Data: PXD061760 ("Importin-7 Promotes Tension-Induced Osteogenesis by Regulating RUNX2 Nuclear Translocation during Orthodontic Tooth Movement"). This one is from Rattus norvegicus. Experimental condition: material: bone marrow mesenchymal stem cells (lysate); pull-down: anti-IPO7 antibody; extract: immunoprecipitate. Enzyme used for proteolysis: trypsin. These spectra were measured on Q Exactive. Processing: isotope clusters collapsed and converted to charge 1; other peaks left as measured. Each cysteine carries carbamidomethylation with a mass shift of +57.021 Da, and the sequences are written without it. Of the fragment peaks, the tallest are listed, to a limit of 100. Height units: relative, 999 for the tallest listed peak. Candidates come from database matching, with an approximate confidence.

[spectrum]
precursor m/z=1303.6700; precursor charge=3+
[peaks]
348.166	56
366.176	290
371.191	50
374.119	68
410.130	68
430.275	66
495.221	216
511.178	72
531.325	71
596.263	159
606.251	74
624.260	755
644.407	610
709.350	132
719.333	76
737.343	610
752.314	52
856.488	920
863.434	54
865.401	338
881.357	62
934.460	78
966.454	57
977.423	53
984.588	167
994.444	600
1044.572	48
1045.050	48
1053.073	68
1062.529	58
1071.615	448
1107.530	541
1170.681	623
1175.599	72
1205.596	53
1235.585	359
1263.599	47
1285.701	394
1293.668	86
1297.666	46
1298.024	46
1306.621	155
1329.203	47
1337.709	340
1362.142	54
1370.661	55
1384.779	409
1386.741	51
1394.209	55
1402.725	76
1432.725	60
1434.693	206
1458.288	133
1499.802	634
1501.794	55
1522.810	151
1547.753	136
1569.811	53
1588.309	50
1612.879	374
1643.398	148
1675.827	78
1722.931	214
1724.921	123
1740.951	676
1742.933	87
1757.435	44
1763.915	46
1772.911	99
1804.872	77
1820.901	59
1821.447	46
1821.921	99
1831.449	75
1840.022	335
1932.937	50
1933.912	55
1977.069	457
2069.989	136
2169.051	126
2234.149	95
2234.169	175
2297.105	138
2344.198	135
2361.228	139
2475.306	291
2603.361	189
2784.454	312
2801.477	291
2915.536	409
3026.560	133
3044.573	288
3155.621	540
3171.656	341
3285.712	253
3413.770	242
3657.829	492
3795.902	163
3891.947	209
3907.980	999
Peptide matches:
  LHDEEIQELQAQIQEQHVQIDVDVSKPDLTAALR [0.99]
PTMs: none
Formula: C168H274N48O59
Calculated monoisotopic mass: 3907.9916 Da
Precursor error: -0.9 ppm
Intensity explained: 77%
Bonds covered: 28 of 33
Species: Rattus norvegicus
Precursor neutral mass: 3907.988 Da
Fragment ions: 348.166 = b3-H2O | 366.176 = b3 | 371.191 = int EIQ | 374.119 = int DEE | 430.275 = y4 | 495.221 = b4 | 511.178 = int HDEE | 531.325 = y5 | 596.263 = a5 | 606.251 = b5-H2O | 624.260 = b5 | 644.407 = y6 | 709.350 = a6 | 719.333 = b6-H2O | 737.343 = b6 | 856.488 = y8 | 865.401 = b7 | 966.454 = a8 | 977.423 = b8-NH3 | 984.588 = y9 | 994.444 = b8 | 1053.073 = y19²⁺ | 1071.615 = y10 | 1107.530 = b9 | 1170.681 = y11 | 1205.596 = b20²⁺ | 1235.585 = b10 | 1285.701 = y12 | 1293.668 = y23-NH3²⁺ | 1297.666 = precursor-H2O³⁺ | 1306.621 = b11 | 1329.203 = y24-NH3²⁺ | 1337.709 = y24²⁺ | 1384.779 = y13 | 1434.693 = b12 | 1458.288 = y26²⁺ | 1499.802 = y14 | 1522.810 = y27²⁺ | 1547.753 = b13 | 1612.879 = y15 | 1675.827 = b14 | 1722.931 = y16-H2O | 1740.951 = y16 | 1763.915 = y31-NH3²⁺ | 1804.872 = b15 | 1820.901 = y32-H2O²⁺ | 1840.022 = y17 | 1932.937 = b16 | 1977.069 = y18 | 2069.989 = b17 | 2169.051 = b18 | 2234.169 = y20 | 2297.105 = b19 | 2344.198 = y21-H2O | 2475.306 = y22 | 2603.361 = y23 | 2784.454 = y25-H2O | 2915.536 = y26 | 3026.560 = y27-H2O | 3044.573 = y27 | 3155.621 = y28-NH3 | 3285.712 = y29 | 3795.902 = y33